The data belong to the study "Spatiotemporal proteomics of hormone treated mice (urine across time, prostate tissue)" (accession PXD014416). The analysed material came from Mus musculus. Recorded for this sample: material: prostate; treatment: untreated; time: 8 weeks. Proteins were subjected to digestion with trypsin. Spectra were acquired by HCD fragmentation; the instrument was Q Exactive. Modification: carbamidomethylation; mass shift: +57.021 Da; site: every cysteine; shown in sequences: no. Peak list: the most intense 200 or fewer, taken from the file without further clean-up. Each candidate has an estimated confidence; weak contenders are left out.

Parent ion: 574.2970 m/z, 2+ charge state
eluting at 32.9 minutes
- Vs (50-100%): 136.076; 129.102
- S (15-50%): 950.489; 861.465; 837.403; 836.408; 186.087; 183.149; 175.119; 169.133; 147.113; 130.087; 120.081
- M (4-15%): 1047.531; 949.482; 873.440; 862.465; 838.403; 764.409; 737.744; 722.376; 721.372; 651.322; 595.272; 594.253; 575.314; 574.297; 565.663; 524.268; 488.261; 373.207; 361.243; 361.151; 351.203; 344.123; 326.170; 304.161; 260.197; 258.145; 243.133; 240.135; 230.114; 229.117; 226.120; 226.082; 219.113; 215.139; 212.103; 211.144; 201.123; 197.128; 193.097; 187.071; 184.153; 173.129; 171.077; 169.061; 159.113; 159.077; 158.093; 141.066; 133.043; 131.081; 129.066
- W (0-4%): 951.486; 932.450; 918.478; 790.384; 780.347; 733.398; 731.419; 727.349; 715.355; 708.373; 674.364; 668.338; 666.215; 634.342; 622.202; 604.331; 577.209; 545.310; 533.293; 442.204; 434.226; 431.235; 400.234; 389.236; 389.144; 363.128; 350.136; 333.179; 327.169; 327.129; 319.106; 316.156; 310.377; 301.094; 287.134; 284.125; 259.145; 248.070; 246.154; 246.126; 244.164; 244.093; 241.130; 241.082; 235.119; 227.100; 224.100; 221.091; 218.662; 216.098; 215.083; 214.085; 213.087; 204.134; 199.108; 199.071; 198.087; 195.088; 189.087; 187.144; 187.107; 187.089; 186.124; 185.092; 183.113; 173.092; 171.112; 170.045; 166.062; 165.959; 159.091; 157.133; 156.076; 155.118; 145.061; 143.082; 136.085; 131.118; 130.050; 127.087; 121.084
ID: ANTPLYHGFK
ID confidence: 99%
Other candidates: none
Precursor mass error: -2.4 ppm
Share of listed intensity explained: 36%
Species: Mus musculus
Order taken from the database: A1-N2, G8-F9
Peak labels: 136.076: imm(Y) | 129.102: y1-H2O | 147.113: y1 | 130.087: y1-NH3 | 186.087: b2 | 120.081: imm(F) | 861.465: y7 | 836.408: b8-H2O | 488.261: y4 | 651.322: y5 | 169.061: b2-NH3 | 326.170: y5^2 | 351.203: y3 | 764.409: y6 | 158.093: a2 | 862.465: y7+i | 574.297: prec^2 | 715.355: int. PLYHGF | 431.235: y7^2 | 121.084: imm(F)+i | 187.089: b2+i | 287.134: b3